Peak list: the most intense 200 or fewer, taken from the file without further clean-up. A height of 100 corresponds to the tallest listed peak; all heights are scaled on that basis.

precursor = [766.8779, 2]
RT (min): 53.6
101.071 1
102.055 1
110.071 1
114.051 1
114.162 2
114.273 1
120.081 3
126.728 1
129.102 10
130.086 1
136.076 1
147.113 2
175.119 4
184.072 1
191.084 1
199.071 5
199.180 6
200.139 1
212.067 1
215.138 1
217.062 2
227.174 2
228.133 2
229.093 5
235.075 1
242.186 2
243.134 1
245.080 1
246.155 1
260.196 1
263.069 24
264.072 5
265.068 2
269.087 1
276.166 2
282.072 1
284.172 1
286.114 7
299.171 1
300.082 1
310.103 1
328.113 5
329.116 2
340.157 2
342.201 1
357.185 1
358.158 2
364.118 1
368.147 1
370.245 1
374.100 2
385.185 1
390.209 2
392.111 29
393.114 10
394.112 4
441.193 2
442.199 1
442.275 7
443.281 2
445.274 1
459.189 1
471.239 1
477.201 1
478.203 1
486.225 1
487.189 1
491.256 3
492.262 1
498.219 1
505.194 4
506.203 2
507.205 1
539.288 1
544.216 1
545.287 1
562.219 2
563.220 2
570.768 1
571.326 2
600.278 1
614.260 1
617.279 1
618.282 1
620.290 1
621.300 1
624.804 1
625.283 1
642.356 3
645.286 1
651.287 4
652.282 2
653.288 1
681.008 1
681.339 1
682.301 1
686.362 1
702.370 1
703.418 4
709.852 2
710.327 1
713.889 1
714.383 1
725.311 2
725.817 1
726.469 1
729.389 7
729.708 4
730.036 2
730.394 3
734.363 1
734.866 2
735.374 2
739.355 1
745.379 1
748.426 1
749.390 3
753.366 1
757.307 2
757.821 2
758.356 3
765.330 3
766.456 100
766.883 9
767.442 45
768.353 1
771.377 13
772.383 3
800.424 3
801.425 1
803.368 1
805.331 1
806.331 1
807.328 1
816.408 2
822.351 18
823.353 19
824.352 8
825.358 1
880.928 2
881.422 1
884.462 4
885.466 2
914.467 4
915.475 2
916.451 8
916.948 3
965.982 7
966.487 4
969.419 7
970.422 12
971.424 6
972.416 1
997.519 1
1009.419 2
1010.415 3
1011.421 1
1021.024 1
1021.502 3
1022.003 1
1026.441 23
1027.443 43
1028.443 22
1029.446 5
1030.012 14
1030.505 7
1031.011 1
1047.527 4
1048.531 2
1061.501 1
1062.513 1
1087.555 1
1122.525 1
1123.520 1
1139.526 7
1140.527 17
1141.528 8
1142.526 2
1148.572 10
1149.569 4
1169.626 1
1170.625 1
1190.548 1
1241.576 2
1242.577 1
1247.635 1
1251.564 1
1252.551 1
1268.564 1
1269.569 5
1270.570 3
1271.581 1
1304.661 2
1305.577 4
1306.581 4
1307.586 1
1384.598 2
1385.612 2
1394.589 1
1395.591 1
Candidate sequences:
#1 NNGVTYLPEGGFHK (90%)
Modifications: none
Formula: C69H101N19O21
Theoretical neutral mass: 1531.7419 Da
Matched intensity: 11%
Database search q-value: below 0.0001
Annotation:
y1 +K	147.113
y2 +H	284.172
y5 +GGF	545.287
y7 +PE	771.377
y8 +L	884.462
y9 +Y	1047.527
y10 +T	1148.572
y11 +V	1247.635
y12 +G	1304.661
y13^2+ +N	709.852
b2 +NN	229.093
b3 +G	286.114
b4 +V	385.185
b5 +T	486.225
y1-H2O	129.102
y1-NH3	130.086
y4-NH3	471.239
y7-H2O	753.366
b2-NH3	212.067
b3-NH3	269.087
a4	357.185
imm(E)	102.055
imm(H)	110.071
imm(F)	120.081
imm(Y)	136.076
y7 M+1	772.383
y8 M+1	885.466
y9 M+1	1048.531
y10 M+1	1149.569
Likely interfering peptide: M[Oxidation]DELGFGNC[Carbamidomethyl]TNTR [z=2] - y1 175.119, b2 263.069, y2 276.166, y3 390.209, b3 392.111, y4 491.256, b4 505.194, b5 562.219, y5 651.287, y6 765.330, y7 822.351, y8 969.419, y9 1026.441, y10 1139.526, y11 1268.564

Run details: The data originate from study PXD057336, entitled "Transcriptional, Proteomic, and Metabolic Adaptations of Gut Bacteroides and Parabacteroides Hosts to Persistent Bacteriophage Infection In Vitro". Enzyme: trypsin. The peptide ions were fragmented by HCD; the mass spectrometer was Orbitrap Exploris 480.